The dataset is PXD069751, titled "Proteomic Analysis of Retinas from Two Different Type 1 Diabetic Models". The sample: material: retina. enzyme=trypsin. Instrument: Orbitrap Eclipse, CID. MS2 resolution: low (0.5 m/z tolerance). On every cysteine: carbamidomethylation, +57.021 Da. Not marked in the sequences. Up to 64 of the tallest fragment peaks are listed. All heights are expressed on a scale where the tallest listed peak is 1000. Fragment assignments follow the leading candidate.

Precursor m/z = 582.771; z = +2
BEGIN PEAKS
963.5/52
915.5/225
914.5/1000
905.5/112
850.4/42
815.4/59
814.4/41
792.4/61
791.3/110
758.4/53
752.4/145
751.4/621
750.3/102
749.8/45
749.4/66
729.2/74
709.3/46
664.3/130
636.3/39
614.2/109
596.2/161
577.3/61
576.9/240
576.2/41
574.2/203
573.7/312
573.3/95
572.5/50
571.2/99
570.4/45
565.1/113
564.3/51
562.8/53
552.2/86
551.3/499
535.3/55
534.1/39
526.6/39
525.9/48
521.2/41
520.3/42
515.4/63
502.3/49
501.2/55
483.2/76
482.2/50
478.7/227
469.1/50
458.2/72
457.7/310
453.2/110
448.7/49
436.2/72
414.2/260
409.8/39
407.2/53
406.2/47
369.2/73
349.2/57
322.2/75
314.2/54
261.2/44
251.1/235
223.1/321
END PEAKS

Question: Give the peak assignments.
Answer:
914.5	y7
751.4	y6
551.3	y4
223.1	a2
573.7	parent-18^2
457.7	y7^2
414.2	b3
251.1	b2
915.5	y7+i
596.2	b5-18
752.4	y6+i
664.3	y5
614.2	b5
552.2	y4+i
483.2	b4-18
322.2	y2
436.2	y3
815.4	a7
501.2	b4

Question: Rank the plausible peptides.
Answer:
  SYYSLDNFR - secure

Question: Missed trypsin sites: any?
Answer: No.

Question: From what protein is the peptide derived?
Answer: ABPBG12 (Scgb2b12, S4R2L0), residues 92 to 100.

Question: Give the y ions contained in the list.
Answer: y2, y3, y4, y5, y6 and y7.

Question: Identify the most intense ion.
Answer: The identity of the m/z 914.5 peak is y7: the last 7 residues (YSLDNFR), charge 1+.